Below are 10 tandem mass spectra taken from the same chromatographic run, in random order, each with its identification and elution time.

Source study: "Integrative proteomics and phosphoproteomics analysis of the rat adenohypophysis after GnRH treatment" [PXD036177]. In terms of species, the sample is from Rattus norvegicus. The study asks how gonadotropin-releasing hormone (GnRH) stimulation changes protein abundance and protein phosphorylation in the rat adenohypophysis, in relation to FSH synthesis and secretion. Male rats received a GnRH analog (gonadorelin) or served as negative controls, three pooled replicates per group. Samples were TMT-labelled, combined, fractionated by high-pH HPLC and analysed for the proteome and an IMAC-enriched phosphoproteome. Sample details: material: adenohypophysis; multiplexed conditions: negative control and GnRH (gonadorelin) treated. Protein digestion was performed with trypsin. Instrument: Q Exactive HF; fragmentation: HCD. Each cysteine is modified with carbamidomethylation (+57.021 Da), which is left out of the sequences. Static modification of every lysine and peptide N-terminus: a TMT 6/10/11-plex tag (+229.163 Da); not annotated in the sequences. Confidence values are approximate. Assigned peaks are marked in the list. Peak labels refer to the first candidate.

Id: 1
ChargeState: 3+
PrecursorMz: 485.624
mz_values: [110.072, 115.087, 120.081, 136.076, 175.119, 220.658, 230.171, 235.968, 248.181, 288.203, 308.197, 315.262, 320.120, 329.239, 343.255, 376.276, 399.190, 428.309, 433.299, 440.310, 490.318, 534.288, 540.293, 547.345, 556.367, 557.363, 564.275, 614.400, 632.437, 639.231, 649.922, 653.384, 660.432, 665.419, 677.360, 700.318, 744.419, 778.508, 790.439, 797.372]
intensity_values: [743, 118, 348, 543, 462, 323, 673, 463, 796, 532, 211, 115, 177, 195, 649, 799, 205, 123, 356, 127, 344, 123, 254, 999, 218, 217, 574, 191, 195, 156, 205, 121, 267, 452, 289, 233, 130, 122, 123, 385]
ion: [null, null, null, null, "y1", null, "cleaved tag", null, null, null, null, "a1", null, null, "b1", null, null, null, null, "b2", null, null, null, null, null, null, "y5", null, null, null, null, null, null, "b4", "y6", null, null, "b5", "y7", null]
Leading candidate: LPPQLLSTSNR [secure, 99%]
Probably co-isolated: LFGIPCHDLR, charge 3, m/z 486.27; its peaks: y2 288.203, y4 540.293, b3 547.345, b4 660.432, y5 700.318, y6 797.372
Elution time: 40.9 minutes

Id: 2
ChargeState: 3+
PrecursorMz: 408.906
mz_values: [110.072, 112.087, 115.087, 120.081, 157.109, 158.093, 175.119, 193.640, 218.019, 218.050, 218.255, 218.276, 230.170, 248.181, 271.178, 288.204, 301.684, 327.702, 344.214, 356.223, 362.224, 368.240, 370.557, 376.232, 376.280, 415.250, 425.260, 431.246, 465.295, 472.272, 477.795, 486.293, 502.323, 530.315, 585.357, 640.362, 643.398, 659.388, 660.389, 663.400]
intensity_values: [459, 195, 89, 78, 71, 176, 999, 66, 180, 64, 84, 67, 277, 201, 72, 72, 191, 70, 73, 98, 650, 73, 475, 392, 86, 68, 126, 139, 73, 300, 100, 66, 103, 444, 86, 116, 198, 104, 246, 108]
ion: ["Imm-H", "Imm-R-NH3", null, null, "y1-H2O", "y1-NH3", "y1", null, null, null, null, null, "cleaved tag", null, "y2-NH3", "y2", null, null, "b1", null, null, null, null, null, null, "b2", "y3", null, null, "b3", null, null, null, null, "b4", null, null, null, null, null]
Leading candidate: NAGLSQHLR [secure, 99%]
Elution time: 14.7 minutes

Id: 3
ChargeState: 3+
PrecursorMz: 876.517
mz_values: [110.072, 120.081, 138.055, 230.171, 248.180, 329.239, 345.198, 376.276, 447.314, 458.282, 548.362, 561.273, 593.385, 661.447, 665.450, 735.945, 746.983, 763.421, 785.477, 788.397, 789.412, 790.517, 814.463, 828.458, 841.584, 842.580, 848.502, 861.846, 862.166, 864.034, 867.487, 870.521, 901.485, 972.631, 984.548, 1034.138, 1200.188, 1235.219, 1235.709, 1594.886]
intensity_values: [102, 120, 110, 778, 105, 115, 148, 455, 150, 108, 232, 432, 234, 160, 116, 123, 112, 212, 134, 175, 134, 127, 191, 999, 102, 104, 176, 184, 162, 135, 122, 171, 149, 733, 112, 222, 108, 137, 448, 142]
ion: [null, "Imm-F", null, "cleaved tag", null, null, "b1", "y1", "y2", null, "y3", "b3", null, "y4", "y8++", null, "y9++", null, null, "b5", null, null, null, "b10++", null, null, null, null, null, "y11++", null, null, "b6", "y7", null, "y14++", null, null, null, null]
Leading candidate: DTDINIFSYKPTLLTAK [secure, 99%]
Elution time: 49.2 minutes

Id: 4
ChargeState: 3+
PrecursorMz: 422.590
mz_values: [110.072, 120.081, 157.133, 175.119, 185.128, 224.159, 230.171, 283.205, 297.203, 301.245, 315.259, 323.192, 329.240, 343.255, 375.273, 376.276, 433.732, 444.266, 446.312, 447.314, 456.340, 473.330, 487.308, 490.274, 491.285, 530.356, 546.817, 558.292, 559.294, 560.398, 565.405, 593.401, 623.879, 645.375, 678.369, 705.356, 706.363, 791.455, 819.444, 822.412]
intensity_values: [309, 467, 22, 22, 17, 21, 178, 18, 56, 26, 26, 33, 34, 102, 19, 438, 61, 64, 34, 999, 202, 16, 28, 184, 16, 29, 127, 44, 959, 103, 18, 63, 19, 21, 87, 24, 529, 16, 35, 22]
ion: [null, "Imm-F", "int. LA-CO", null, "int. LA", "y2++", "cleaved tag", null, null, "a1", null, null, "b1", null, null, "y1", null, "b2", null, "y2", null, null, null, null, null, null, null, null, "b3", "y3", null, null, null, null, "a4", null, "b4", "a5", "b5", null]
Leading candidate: VDDFLAK [probable, 95%]
Elution time: 43.7 minutes

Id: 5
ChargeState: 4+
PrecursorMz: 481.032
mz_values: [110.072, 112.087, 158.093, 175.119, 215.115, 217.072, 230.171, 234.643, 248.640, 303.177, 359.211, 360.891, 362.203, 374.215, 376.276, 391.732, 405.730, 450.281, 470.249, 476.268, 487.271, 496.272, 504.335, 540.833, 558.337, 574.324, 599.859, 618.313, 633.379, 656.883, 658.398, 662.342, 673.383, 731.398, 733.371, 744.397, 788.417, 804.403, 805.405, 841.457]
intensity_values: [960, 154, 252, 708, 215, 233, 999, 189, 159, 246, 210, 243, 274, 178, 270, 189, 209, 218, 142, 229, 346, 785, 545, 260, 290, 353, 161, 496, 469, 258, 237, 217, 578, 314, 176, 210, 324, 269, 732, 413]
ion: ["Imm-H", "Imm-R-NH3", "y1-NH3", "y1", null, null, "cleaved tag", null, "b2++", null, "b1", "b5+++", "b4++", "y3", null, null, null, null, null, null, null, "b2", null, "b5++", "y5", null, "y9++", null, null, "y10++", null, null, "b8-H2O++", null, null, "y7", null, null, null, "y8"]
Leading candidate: EHINKPADAIQAR [secure, 99%]
Elution time: 20.1 minutes

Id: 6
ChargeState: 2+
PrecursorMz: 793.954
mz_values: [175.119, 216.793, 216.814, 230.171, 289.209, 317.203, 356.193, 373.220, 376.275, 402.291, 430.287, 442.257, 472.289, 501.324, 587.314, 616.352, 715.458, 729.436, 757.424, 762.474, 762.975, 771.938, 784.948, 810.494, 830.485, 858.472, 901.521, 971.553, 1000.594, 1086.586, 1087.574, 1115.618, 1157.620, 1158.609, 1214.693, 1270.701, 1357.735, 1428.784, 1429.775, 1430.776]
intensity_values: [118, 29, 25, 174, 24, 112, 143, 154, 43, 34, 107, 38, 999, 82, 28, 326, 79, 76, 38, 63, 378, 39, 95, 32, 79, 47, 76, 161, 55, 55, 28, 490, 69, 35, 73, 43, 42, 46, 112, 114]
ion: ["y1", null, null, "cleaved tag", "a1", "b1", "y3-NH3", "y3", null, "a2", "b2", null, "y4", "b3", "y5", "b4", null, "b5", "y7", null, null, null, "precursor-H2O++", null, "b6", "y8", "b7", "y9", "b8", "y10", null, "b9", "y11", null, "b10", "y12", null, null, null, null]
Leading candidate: SLADLTAVDVPTR [secure, 99%]
Elution time: 45.0 minutes

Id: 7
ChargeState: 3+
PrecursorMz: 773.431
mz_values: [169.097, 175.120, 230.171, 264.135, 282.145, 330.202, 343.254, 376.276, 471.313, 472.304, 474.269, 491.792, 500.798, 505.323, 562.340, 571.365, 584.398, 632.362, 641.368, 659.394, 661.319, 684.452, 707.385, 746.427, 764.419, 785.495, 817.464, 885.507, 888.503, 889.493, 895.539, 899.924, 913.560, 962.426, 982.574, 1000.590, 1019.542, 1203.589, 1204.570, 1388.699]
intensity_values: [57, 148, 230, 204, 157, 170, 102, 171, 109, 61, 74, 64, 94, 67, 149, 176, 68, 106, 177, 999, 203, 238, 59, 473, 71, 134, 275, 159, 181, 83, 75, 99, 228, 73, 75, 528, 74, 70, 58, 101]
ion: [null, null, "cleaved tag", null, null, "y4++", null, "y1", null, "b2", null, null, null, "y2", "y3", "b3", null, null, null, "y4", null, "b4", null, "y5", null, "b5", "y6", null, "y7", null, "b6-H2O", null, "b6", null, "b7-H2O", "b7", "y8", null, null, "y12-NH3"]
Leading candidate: EIVLTQSPTTMAASPGEK [secure, 99%]
Elution time: 42.3 minutes

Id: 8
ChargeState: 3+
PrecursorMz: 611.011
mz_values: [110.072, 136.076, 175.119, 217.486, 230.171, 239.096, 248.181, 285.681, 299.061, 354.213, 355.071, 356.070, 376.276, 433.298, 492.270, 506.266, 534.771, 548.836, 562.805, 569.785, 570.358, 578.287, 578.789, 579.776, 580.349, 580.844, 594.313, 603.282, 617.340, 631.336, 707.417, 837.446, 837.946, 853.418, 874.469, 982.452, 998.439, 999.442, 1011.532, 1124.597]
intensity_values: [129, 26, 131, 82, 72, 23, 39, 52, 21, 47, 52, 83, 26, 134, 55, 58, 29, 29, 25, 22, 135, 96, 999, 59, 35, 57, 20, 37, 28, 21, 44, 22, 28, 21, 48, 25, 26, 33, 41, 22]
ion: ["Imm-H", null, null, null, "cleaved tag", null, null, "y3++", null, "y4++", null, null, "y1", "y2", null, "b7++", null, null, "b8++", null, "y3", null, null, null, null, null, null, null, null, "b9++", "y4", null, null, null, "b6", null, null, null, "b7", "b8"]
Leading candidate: NVTLCGHLHHGK [secure, 99%]
Elution time: 16.3 minutes

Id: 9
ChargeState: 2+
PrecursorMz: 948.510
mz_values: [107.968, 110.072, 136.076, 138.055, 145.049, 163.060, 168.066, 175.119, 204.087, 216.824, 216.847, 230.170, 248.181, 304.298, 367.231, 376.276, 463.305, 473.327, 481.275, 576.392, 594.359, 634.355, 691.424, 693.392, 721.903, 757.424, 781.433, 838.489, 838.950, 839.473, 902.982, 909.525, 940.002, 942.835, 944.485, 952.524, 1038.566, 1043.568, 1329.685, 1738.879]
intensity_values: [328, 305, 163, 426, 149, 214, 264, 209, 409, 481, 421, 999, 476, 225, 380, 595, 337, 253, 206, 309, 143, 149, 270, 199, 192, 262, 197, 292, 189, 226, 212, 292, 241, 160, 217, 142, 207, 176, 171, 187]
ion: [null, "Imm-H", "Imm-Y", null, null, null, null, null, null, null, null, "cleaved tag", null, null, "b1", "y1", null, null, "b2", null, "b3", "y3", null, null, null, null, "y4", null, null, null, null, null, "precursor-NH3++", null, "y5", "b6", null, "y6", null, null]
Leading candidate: HNLCVVYFEEK [secure, 99%]
Probably co-isolated: KQTIENSQGAYQEAFDISK, charge 3, m/z 948.85; its peaks: y3 576.392, y4 691.424, y5 838.489, y6 909.525, y7 1038.566, y9 1329.685
Elution time: 39.5 minutes

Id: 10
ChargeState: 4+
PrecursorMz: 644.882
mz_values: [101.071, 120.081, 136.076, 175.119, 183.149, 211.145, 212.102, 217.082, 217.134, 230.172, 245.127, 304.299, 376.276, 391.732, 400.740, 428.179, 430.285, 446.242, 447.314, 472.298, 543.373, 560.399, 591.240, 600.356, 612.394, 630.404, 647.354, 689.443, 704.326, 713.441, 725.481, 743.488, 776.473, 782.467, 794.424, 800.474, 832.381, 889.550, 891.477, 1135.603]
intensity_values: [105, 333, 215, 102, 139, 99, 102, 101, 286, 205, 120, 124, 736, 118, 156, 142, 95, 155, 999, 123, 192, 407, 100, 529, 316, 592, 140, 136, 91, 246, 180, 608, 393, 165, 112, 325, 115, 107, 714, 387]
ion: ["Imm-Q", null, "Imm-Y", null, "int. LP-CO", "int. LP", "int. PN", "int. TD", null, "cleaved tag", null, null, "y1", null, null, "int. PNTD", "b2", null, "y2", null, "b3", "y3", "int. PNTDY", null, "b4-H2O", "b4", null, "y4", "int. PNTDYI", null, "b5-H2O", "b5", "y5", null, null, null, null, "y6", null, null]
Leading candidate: SLLSLPNTDYIQLLSEIAK [secure, 99%]
Probably co-isolated: LEQISPFPFDLIMR, charge 3, m/z 645.69; its peaks: y1 175.119, b2 472.298, b3 600.356, y5 647.354, b4 713.441, y6 794.424, b5 800.474, y7 891.477, y9 1135.603
Elution time: 56.8 minutes